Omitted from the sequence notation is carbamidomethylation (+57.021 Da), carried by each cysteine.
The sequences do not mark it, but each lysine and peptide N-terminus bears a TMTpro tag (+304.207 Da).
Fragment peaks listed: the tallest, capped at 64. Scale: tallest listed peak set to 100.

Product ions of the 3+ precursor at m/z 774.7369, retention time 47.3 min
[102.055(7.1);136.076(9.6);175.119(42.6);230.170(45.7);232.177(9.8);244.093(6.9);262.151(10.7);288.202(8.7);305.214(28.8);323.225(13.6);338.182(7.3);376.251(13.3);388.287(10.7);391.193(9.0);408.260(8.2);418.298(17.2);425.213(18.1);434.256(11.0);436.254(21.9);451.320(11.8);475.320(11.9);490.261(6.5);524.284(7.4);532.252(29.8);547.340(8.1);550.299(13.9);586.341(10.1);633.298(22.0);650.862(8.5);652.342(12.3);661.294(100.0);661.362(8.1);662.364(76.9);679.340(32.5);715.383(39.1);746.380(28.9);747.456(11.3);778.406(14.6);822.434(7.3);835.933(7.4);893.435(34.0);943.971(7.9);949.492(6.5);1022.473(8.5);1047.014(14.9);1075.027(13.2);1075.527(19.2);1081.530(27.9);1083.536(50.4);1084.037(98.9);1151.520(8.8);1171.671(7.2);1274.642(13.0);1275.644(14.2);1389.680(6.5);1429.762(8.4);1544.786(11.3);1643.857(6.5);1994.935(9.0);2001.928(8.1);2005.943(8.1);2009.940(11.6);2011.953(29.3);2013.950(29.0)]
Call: MNEVDEESKQVSYR (confidence 99%)
Mods: only the fixed ones | Chemical formula: C86[13C]14H162N22[15N]4O34S | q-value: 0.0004 | Observed mass: 2321.189 Da | Order not fixed by the main ion series: S8-K9
Ions assigned: [(175.12, "y1"), (338.18, "y2"), (425.21, "y3"), (524.28, "y4"), (652.34, "y5"), (1171.67, "y7"), (586.34, "y7(2+)"), (650.86, "y8(2+)"), (1429.76, "y9"), (715.38, "y9(2+)"), (1544.79, "y10"), (1643.86, "y11"), (822.43, "y11(2+)"), (943.97, "y13(2+)"), (436.25, "b1"), (550.30, "b2"), (679.34, "b3"), (778.41, "b4"), (893.44, "b5"), (1022.47, "b6"), (1151.52, "b7"), (835.93, "b9(2+)"), (949.49, "b11(2+)"), (408.26, "a1"), (102.06, "E immonium"), (136.08, "Y immonium"), (305.21, "tag ion")]

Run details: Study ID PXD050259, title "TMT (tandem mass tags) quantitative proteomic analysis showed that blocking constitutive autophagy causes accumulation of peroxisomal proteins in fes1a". Organism(s): Arabidopsis thaliana. Sample details: material: seedlings; medium: MS solid medium. The protease used was trypsin. The instrument in this experiment was Q Exactive HF; ions were fragmented by HCD.